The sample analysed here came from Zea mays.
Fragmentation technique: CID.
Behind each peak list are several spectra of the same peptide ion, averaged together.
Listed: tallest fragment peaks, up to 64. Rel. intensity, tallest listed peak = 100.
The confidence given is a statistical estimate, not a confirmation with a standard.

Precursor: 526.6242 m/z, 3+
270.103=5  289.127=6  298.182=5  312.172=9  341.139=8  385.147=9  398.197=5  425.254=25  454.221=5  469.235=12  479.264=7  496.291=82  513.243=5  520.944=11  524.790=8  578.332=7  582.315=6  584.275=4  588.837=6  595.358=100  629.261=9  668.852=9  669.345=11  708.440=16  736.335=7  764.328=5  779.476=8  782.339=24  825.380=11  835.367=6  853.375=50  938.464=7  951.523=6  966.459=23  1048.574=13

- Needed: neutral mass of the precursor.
  The calculation (m/z − 1.00728) × 3 returns 1576.851 Da.

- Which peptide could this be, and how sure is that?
  1. QLC[Carbamidomethyl]KPGDAIVALHR: 0.99

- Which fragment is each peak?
  595.36 [y5]; 496.29 [y4]; 853.38 [b8-17]; 425.25 [y3]; 782.34 [b7-17]; 966.46 [b9-17]; 708.44 [y6]; 1048.57 [y10]; 520.94 [parent-17^3]; 669.35 [y12^2 iso1]; 385.15 [b3-17]; 312.17 [y2]; 668.85 [y12^2]; 524.79 [y10^2]; 779.48 [y7]; 341.14 [int PGDA]; 578.33 [y5-17]; 479.26 [y4-17]; 289.13 [int C[Carbamidomethyl]K]; 588.84 [y11^2]; 951.52 [y9]; 298.18 [y5^2]; 270.10 [int PGD]; 454.22 [int PGDAI]; 513.24 [b4-17]; 398.20 [int KPGD]

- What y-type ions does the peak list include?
  y2, y3, y4, y5, y6, y7, y9, y10, y11 and y12.